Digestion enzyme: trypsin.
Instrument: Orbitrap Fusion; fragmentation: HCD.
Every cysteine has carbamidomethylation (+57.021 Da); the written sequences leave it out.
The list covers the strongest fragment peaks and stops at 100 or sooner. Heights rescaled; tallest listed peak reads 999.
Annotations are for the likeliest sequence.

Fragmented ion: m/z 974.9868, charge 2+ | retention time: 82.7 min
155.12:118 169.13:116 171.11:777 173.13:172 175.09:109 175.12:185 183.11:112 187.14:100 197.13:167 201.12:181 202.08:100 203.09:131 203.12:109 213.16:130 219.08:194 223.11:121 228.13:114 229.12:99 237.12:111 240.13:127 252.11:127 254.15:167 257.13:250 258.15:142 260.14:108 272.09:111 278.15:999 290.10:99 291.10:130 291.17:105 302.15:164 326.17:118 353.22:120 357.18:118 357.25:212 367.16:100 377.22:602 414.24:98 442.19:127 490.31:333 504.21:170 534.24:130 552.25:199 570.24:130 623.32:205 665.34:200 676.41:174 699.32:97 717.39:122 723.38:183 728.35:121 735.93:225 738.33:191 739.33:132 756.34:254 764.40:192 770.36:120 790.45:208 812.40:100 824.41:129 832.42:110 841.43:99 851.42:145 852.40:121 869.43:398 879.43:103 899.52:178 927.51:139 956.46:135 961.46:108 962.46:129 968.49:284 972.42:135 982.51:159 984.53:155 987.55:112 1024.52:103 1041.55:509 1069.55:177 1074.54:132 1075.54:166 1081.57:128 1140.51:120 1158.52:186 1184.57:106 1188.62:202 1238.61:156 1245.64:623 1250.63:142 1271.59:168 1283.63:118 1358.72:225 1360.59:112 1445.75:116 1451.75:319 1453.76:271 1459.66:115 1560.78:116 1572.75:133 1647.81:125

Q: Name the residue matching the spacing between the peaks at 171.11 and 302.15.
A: The spacing of 131.04 matches methionine (M), whose residue mass is 131.04.

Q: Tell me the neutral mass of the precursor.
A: Using (m/z − 1.00728) × 2, the mass is 1947.959 Da.

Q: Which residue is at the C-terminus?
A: Lysine, K.

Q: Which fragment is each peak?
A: 278.15: y2 | 377.22: y3 | 490.31: y4 | 676.41: y6 | 790.45: y7 | 927.51: y8 | 984.53: y9 | 1041.55: y10 | 1188.62: y11 | 1245.64: y12 | 623.32: y12^2 | 1358.72: y13 | 1445.75: y14 | 723.38: y14^2 | 1560.78: y15 | 1647.81: y16 | 824.41: y16^2 | 171.11: b2 | 302.15: b3 | 504.21: b5 | 1360.59: b14 | 1459.66: b15 | 1572.75: b16 | 260.14: y2-18 | 1024.52: y10-17 | 240.13: internal SLG-18 | 252.11: internal GGH | 258.15: internal SLG | 272.09: internal SN[Deamidated]S-18 | 290.10: internal SN[Deamidated]S | 414.24: internal NSVI

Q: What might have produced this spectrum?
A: VAMSN[Deamidated]SLGFGGHNSVIVMK
Confidence in the match: 99%

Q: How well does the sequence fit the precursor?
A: theoretical_mz=974.9846; error=+2.3 ppm.

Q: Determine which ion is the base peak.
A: The peak at m/z 278.15 belongs to y2, i.e. the last 2 residues (MK), charge 1+.

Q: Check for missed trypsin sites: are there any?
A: No, none.